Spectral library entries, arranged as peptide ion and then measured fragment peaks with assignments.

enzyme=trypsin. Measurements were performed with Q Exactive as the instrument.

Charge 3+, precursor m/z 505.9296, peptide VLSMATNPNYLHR
- (110.0716,39) (imm. H)
- (120.0810,45)
- (129.0660,12)
- (129.1023,65)
- (130.0863,27)
- (136.0757,47) (imm. Y)
- (141.1021,18)
- (143.0815,25)
- (147.1128,61)
- (155.0815,13)
- (158.0921,7) (y1-NH3)
- (159.0917,68)
- (173.0921,27)
- (173.1285,24)
- (175.1190,42) (y1)
- (183.1491,8)
- (185.1649,100) (a2)
- (187.0867,11)
- (191.0849,28)
- (198.0872,16)
- (199.1803,11)
- (201.0868,20)
- (201.1233,24)
- (204.8100,19)
- (211.1441,11)
- (212.1027,8)
- (213.1598,29) (b2)
- (215.1386,8)
- (216.0980,17)
- (217.1332,29)
- (219.0798,25)
- (229.1182,15)
- (244.1652,9)
- (245.1283,22)
- (246.1810,12)
- (251.0676,16)
- (263.1388,14)
- (275.1245,8)
- (288.2027,14)
- (290.1168,11) (SMA internal)
- (311.1710,16)
- (316.1648,8)
- (324.1447,7)
- (329.1814,8)
- (333.1916,61)
- (341.2174,9)
- (425.2614,15) (y3)
- (436.2548,7)
- (456.3183,17)
- (474.2343,7)
- (566.2927,7)
- (584.3763,19)
- (588.3248,9) (y4)
- (667.3422,10)
- (681.4294,44)
- (702.3666,9) (y5)
- (722.4175,9)
- (766.4095,19)
- (799.4203,76) (y6)
- (913.4656,19) (y7)
- (942.4653,9)
- (1014.5115,10) (y8)
- (1079.5222,7)
- (1085.5483,15) (y9)
Certainty: high, 98%

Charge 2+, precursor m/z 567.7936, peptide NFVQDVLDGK
- (80.6578,1)
- (84.0451,3) (imm. Q-NH3)
- (84.0815,6) (imm. K-NH3)
- (86.0972,11) (imm. L/I)
- (87.0560,6) (a1)
- (88.0400,40) (imm. D)
- (100.7526,1)
- (101.0716,4) (imm. Q)
- (115.0506,1)
- (117.1026,2)
- (120.0811,56) (imm. F)
- (129.1025,9) (y1-H2O)
- (130.0653,14)
- (147.1130,5) (y1)
- (172.0756,1)
- (175.0867,10)
- (186.1239,3) (y2-H2O)
- (187.1080,1) (y2-NH3)
- (189.1026,1)
- (204.1345,33) (y2)
- (204.3517,8)
- (204.3609,2)
- (211.1079,1)
- (215.1030,4) (DV internal)
- (217.0974,23)
- (219.1493,9) (FV-CO internal)
- (228.1345,6) (VQ internal)
- (234.1237,100) (a2)
- (244.0928,8) (QD internal)
- (245.0922,5) (b2-NH3)
- (247.1444,2) (FV internal)
- (257.1285,3)
- (262.1187,37) (b2)
- (299.1389,3)
- (301.1507,3) (y3-H2O)
- (302.1500,4)
- (316.1656,3)
- (319.1612,21) (y3)
- (325.1502,1)
- (326.1348,2)
- (327.1340,3)
- (328.1865,4) (DVL internal)
- (343.1611,15) (VQD internal)
- (343.1765,3) (b3-H2O)
- (361.1872,15) (b3)
- (411.2245,1)
- (414.2349,4) (y4-H2O)
- (432.2456,17) (y4)
- (439.2192,1)
- (442.2298,6) (VQDV internal)
- (443.2141,1) (DVLD internal)
- (456.2455,3) (QDVL internal)
- (518.2260,1)
- (531.3141,12) (y5)
- (553.2619,3)
- (571.2715,3)
- (646.3411,16) (y6)
- (670.3403,1)
- (739.3632,1)
- (756.3896,8) (y7-H2O)
- (757.3711,18) (y7-NH3)
- (774.4007,16) (y7)
- (873.4681,28) (y8)
- (1030.5223,3)
Certainty: high, 99%

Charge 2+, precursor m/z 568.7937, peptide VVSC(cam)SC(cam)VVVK
- (84.0451,13)
- (84.0815,17) (imm. K-NH3)
- (86.0971,10)
- (87.0560,3)
- (88.0399,10)
- (102.0555,19)
- (105.0664,40)
- (110.0716,3)
- (120.0811,8)
- (125.0712,3)
- (129.1024,25) (y1-H2O)
- (130.0865,22) (y1-NH3)
- (136.0758,6)
- (141.1021,10)
- (147.1129,39) (y1)
- (157.0608,4)
- (161.0920,4)
- (169.0974,4)
- (171.0766,13)
- (171.1493,100) (a2)
- (181.0609,36)
- (189.0871,4)
- (199.0714,25)
- (199.1443,27) (b2)
- (203.9398,9)
- (203.9467,22)
- (203.9514,7)
- (203.9558,4)
- (203.9598,4)
- (212.1028,11)
- (216.0980,32)
- (217.0821,92)
- (229.1182,3)
- (244.1656,3)
- (245.0768,65)
- (246.1812,11) (y2)
- (248.0699,3)
- (283.1402,9)
- (294.1813,10)
- (296.0881,5)
- (314.0980,31)
- (325.1869,3)
- (340.1610,6)
- (345.2498,6) (y3)
- (347.1386,6) (VSC(cam) internal)
- (394.1721,3)
- (411.1987,7)
- (415.1454,6)
- (422.2400,16)
- (493.2772,14)
- (503.1914,6)
- (530.2728,3)
- (563.2573,6)
- (607.3205,10)
- (691.3815,13) (y6)
- (693.2683,3) (b6)
- (704.3732,65)
- (792.3388,3) (b7)
- (805.4203,8)
- (807.3983,9)
- (839.4052,5)
- (892.4517,21)
- (920.4821,9)
- (938.4443,28) (y8)
Certainty: high, 99%

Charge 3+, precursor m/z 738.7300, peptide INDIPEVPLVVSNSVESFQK
- (159.0920,31)
- (159.1128,9)
- (169.1341,9)
- (171.1493,7)
- (183.1495,31)
- (185.0924,8)
- (185.1287,8)
- (187.1446,28)
- (199.1078,11)
- (199.1808,12)
- (200.1399,8) (a2)
- (203.7163,8)
- (203.7216,90)
- (203.7285,43)
- (203.7332,14)
- (203.7428,10)
- (203.7476,16)
- (203.7517,23)
- (203.7559,25)
- (203.7600,11)
- (209.3792,7)
- (210.0255,10)
- (211.1076,8) (b2-NH3)
- (211.1445,47)
- (215.1391,8)
- (227.1029,55)
- (228.1348,35) (b2)
- (230.0776,13)
- (240.1343,9)
- (244.1657,7)
- (251.1038,7)
- (252.9415,7)
- (257.1609,11) (y2-H2O)
- (263.8274,7)
- (275.1714,8) (y2)
- (290.2771,8)
- (295.3233,7)
- (310.2124,53) (VPL internal)
- (326.1710,60) (DIP internal)
- (343.1614,100) (b3)
- (358.1187,8)
- (405.5060,7)
- (409.2812,11) (VPLV internal)
- (411.2239,8)
- (428.2516,12)
- (509.2732,16) (y4)
- (623.9949,8)
- (635.3758,12) (PEVPLV internal)
- (638.3148,15) (y5)
- (681.3343,7)
- (781.4107,14) (b7)
- (824.4152,32) (y7)
- (841.6584,8)
- (1025.4900,34) (y9)
- (1124.5569,15) (y10)
- (1223.6234,11) (y11)
- (1358.0552,8)
- (1433.7651,9) (y13)
- (1665.5427,8)
- (1762.0886,7)
Certainty: high, 99%